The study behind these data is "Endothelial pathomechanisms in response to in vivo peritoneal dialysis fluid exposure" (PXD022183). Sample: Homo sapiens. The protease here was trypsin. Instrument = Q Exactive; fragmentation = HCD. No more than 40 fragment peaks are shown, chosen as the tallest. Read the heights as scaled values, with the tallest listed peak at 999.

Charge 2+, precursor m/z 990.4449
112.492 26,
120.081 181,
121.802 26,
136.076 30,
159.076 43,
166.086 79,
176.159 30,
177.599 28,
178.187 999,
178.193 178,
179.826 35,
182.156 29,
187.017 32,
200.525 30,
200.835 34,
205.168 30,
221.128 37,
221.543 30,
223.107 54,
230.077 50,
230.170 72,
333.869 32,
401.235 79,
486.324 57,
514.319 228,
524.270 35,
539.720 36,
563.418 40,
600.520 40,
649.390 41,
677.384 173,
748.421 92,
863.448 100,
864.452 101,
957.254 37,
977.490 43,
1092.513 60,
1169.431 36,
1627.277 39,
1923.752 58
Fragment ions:
* 120.081 = immonium F
* 136.076 = immonium Y
* 166.086 = y1
* 223.107 = y2
* 230.170 = tag ion
* 401.235 = b2
* 486.324 = a3
* 514.319 = b3
* 649.390 = a4
* 677.384 = b4
* 748.421 = b5
* 863.448 = b6
* 864.452 = b6 isotope
* 977.490 = b7
* 1092.513 = b8
Best candidate: [TMT6plex]-NGLYADNDNDSTFTGF (near certain)
Elemental formula: C83[13C]4H123N20[15N]O32
Error: +0.2 ppm
Share of listed intensity explained: 41%
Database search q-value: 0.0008
Cleavage: one end was not made by the enzyme
Residues the ladder does not order: N1-G2, N9-T14